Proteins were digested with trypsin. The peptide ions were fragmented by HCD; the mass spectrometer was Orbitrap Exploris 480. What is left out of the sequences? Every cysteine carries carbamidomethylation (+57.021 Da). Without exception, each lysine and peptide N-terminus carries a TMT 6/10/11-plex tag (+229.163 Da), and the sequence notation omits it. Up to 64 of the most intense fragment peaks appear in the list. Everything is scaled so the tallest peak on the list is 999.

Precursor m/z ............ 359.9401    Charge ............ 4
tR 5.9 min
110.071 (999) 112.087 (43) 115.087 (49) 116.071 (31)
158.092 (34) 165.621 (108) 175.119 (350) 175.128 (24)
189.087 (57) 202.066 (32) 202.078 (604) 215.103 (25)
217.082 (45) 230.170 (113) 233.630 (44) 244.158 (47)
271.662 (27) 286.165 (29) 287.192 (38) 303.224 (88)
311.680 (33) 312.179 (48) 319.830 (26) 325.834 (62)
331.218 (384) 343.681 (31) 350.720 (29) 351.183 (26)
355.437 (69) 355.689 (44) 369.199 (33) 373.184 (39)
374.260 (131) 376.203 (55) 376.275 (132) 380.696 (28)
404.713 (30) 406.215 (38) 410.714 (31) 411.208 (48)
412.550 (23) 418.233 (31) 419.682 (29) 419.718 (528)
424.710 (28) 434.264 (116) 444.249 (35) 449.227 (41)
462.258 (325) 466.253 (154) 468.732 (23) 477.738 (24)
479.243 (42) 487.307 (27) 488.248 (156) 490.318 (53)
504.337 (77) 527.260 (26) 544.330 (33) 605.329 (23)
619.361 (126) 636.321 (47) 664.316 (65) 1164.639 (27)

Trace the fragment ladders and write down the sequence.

The precursor is at m/z 359.9401, its charge is 4+, and its neutral mass is 1435.731 Da.

y-ion series, C-terminus onward, starting at 19.018 (water plus a proton):
y1 175.119: +156.101 = R
y2 312.179: +137.060 = H
y3 369.199: +57.020 = G
y4 466.253: +97.054 = P
Last y ion to MH+: 970.49 = residues left unassigned

Series: b; read from: N-terminus; start: a proton (1.007):
b1 331.218: +330.211 = T with the terminal +229.16
b2 462.258: +131.040 = M

Between the cleavages of b 462.258 and y 466.253, by the precursor mass: 509.23 = residues left unassigned

These steps get as far as TM[gap 509.23]PGHR, leaving the gaps open.

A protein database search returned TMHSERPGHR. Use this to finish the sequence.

Gap 509.23 -> HSER (509.235)
The whole peptide comes to 1435.731 Da, against 1435.731 measured.

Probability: 0.99
Identified fragments: 110.071 immonium H | 419.718 y7++ | 331.218 b1 | 175.119 y1 | 462.258 b2 | 488.248 y8++ | 466.253 y4 | 434.264 a2 | 230.170 whole tag | 303.224 a1 | 355.437 prec-H2O++++ | 325.834 y8+++ | 189.087 internal SE-CO | 376.203 y6++ | 312.179 y2 | 411.208 y7-NH3++ | 217.082 internal SE | 355.689 prec-H2O++++ 13C | 233.630 y4++ | 112.087 immonium R-NH3 | 479.243 y8-H2O++ | 449.227 y4-NH3 | 373.184 internal SER | 444.249 b2-H2O | 158.092 y1-NH3 | 369.199 y3 | 311.680 y5++ | 410.714 y7-H2O++ | 343.681 b4++ | 477.738 b6-NH3++ | 605.329 y5-NH3